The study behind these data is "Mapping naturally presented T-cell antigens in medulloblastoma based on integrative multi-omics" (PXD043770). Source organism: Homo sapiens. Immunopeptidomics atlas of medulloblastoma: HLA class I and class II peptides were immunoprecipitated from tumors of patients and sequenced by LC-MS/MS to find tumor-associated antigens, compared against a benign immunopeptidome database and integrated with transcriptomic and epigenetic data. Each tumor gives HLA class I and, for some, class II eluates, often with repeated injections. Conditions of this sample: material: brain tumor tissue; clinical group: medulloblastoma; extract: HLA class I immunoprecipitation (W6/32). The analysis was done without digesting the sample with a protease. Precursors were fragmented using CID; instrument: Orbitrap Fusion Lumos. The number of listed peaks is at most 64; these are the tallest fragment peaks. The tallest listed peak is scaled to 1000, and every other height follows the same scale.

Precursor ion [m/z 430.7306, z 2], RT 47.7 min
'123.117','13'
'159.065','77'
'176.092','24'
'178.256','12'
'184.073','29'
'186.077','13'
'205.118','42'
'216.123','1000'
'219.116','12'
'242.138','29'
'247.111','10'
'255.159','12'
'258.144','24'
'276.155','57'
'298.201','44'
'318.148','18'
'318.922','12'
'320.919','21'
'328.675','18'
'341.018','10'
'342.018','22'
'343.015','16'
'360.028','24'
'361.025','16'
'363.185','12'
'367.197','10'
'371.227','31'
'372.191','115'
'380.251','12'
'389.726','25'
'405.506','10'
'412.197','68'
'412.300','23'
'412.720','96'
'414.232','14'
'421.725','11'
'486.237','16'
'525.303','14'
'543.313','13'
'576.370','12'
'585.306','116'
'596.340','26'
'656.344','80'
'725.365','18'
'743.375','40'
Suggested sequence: M(ox)VAPAVASV
Conf.: 0.99
Elemental formula: C37H65N9O12S
Explained intensity: 21%
Bonds covered: 6 of 8
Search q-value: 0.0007
Protein: Transcription factor Jun (JUN, P05412)
Neutral mass: 859.447 Da
Stretches of unproven order: M1-V2, P4-A5
Fragment assignments: 205.118 [y2] | 219.116 [a2] | 247.111 [b2] | 258.144 [y3-H2O] | 276.155 [y3] | 318.148 [b3] | 421.725 [precursor-H2O++] | 486.237 [b5] | 525.303 [y6-H2O] | 543.313 [y6] | 585.306 [b6] | 596.340 [y7-H2O] | 656.344 [b7] | 725.365 [b8-H2O] | 743.375 [b8]